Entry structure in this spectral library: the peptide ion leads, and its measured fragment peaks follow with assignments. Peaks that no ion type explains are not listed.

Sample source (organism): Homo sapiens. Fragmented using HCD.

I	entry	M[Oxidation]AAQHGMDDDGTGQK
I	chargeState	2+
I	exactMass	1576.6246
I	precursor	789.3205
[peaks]
1288.5273 / 5 = y(12)
1271.5004 / 10 = y(12)-NH3
1160.4667 / 41 = y(11)
1088.3782 / 11 = b(10)
1023.4059 / 59 = y(10)
973.3504 / 5 = b(9)
966.3807 / 5 = y(9)
858.3185 / 5 = b(8)
835.3424 / 10 = y(8)
780.3137 / 23 = prec-H2O^2
757.3214 / 100 = prec-CH4SO^2
720.3156 / 12 = y(7)
715.8033 / 12 = y(14)^2
680.2849 / 23 = y(13)^2
636.2536 / 10 = y(12)-NH3^2
605.2893 / 18 = y(6)
580.7353 / 21 = y(11)^2
555.2349 / 14 = b(5)
527.2413 / 10 = a(5)
491.2371 / 11 = b(5)-CH4SO
490.2621 / 34 = y(5)
418.1760 / 10 = b(4)
332.1936 / 20 = y(3)
290.1180 / 22 = b(3)
275.1710 / 5 = y(2)
258.1453 / 5 = y(2)-NH3
219.0802 / 30 = b(2)
191.0849 / 15 = a(2)
147.1129 / 24 = y(1)
129.1024 / 18 = y(1)-H2O
110.0717 / 13 = immonium H
101.0715 / 10 = immonium Q
//
Probability: 0.99

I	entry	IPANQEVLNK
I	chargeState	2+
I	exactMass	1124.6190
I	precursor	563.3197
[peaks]
1012.5504 / 29 = y(9)
915.4942 / 52 = y(8)
898.4684 / 5 = y(8)-NH3
844.4557 / 51 = y(7)
827.4260 / 11 = y(7)-NH3
752.4008 / 18 = b(7)
735.3698 / 9 = b(7)-NH3
730.4090 / 14 = y(6)
713.3883 / 5 = y(6)-NH3
639.3101 / 19 = int PANQEV
602.3497 / 18 = y(5)
540.2471 / 25 = int PANQE
506.7776 / 100 = y(9)^2
498.2637 / 18 = y(9)-NH3^2
473.3091 / 21 = y(4)
471.2180 / 4 = int NQEV
443.1915 / 3 = int ANQE
411.1999 / 17 = int PANQ
374.2418 / 25 = y(3)
372.1536 / 5 = int NQE
357.1759 / 4 = int QEV
283.1412 / 19 = int PAN
282.1815 / 3 = b(3)
261.1568 / 36 = y(2)
244.1296 / 12 = y(2)-NH3
243.1107 / 9 = int NQ
228.1346 / 3 = int LN
211.1449 / 16 = b(2)
183.1501 / 22 = a(2)
169.0982 / 25 = int PA
147.1135 / 23 = y(1)
141.1029 / 25 = int PA-CO
130.0865 / 15 = y(1)-NH3
129.1030 / 51 = y(1)-H2O
//
Probability: 0.99

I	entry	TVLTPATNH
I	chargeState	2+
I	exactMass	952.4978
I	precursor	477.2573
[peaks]
753.3902 / 16 = y(7)
735.3799 / 7 = y(7)-H2O
640.3063 / 13 = y(6)
623.2791 / 1 = y(6)-NH3
622.2952 / 3 = y(6)-H2O
539.2582 / 51 = y(5)
522.2308 / 6 = y(5)-NH3
521.2479 / 5 = y(5)-H2O
442.2067 / 5 = y(4)
415.2553 / 2 = b(4)
397.2452 / 1 = b(4)-H2O
384.1882 / 7 = int PATN
371.1680 / 11 = y(3)
368.1927 / 3 = y(7)-H2O^2
354.1420 / 2 = y(3)-NH3
353.1569 / 1 = y(3)-H2O
320.6566 / 2 = y(6)^2
314.2080 / 9 = b(3)
270.1456 / 1 = int TPA
270.1326 / 13 = y(5)^2
270.1194 / 7 = y(2)
253.0937 / 2 = y(2)-NH3
252.1343 / 1 = int TPA-H2O
252.1099 / 2 = y(2)-H2O
215.1394 / 10 = int LT
201.1237 / 50 = b(2)
187.1444 / 6 = int LT-CO
173.1287 / 100 = a(2)
169.0973 / 3 = int PA
156.0770 / 10 = y(1)
110.0718 / 14 = immonium H
//
Probability: 0.99

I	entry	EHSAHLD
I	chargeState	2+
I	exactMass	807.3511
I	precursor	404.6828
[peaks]
562.2370 / 25 = b(5)
544.2266 / 79 = b(5)-H2O
542.2558 / 60 = y(5)
534.2446 / 6 = a(5)
524.2513 / 6 = y(5)-H2O
455.2196 / 5 = y(4)
433.1908 / 5 = int HSAH
409.2206 / 11 = int SAHL
407.1677 / 20 = b(4)-H2O
384.1875 / 18 = y(3)
336.1264 / 5 = b(3)-H2O
296.1353 / 23 = int HSA
278.1244 / 7 = int HSA-H2O
267.1087 / 29 = b(2)
249.0981 / 77 = b(2)-H2O
247.1289 / 100 = y(2)
134.0445 / 4 = y(1)
110.0716 / 19 = immonium H
//
Probability: 0.99

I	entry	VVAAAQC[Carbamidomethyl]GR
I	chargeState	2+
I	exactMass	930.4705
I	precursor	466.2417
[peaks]
832.4075 / 7 = y(8)
733.3394 / 100 = y(7)
716.3098 / 3 = y(7)-NH3
662.3028 / 26 = y(6)
591.2654 / 24 = y(5)
520.2289 / 11 = y(4)
503.2039 / 3 = y(4)-NH3
392.1695 / 8 = y(3)
375.1431 / 4 = y(3)-NH3
270.1807 / 11 = b(3)
242.1490 / 3 = int VAA
232.1396 / 3 = y(2)
214.1179 / 3 = int AAA
200.1023 / 3 = int AQ
199.1437 / 40 = b(2)
175.1186 / 14 = y(1)
171.1488 / 82 = a(2)
171.1128 / 5 = int VA
158.0919 / 4 = y(1)-NH3
143.1176 / 6 = int VA-CO
143.0813 / 8 = int AA
115.0866 / 9 = int AA-CO
112.0872 / 3 = immonium R-NH3
101.0711 / 4 = immonium Q
//
Probability: 0.99